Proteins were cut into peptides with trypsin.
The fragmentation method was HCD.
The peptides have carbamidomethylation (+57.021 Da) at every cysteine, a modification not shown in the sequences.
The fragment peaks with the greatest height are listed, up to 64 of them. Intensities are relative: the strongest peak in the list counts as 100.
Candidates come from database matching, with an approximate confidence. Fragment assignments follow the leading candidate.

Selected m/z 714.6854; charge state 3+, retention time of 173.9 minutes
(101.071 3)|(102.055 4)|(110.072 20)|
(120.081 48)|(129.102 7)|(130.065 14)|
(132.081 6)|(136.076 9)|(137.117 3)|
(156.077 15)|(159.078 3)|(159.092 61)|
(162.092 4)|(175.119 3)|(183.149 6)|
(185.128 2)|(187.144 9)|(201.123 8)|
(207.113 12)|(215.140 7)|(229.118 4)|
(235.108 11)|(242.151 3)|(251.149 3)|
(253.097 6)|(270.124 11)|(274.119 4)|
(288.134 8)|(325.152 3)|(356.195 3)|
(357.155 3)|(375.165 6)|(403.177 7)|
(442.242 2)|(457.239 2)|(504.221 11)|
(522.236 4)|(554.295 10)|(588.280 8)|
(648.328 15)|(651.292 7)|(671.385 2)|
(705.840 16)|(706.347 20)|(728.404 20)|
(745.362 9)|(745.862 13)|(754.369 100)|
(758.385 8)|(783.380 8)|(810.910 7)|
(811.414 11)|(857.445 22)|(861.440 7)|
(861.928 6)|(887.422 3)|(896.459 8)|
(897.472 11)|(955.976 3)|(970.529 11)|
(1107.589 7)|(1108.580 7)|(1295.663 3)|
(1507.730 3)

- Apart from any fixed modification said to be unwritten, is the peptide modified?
  Reportable modification: yes; deamidation on N7.

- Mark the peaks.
  175.119 = y(1) +R, 671.385 = y(6), 728.404 = y(7) +G, 857.445 = y(8) +E, 970.529 = y(9) +L, 1107.589 = y(10) +H, 554.295 = y(10)²⁺, 1295.663 = y(12) +GM, 648.328 = y(12)²⁺, 705.840 = y(13)²⁺ +N(+0.98), 1507.730 = y(14) +P, 754.369 = y(14)²⁺, 810.910 = y(15)²⁺ +L, 861.440 = y(16)²⁺ +T, 235.108 = b(2) +FS, 522.236 = b(4) +WT, 356.195 = y(7)-NH3²⁺, 745.362 = y(14)-H2O²⁺, 745.862 = y(14)-NH3²⁺, 403.177 = b(3)-H2O, 504.221 = b(4)-H2O, 207.113 = a(2), 187.144 = int. TL-CO, 215.140 = int. TL, 251.149 = int. HL, 270.124 = int. WT-H2O, 274.119 = int. SW, 288.134 = int. WT, 357.155 = int. SWT-H2O, 375.165 = int. SWT, 651.292 = int. PN(+0.98)GMHL, 101.071 = immonium Q, 102.055 = immonium E, 110.072 = immonium H, 120.081 = immonium F, 159.092 = immonium W, 706.347 = y(13)²⁺ isotope, 811.414 = y(15)²⁺ isotope

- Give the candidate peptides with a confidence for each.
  {"FSWTLPN(+0.98)GMHLEGPQTLGR": 0.99}

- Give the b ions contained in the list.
  b2 and b4.

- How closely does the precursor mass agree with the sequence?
  The theoretical value, m/z 714.6861, yields a relative error of -1.0 ppm.

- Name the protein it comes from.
  Matrix-remodeling-associated protein 5 (MXRA5, Q9NR99), residues 2669 to 2687.

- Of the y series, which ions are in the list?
  y1, y6, y7, y8, y9, y10, y12, y13, y14, y15 and y16.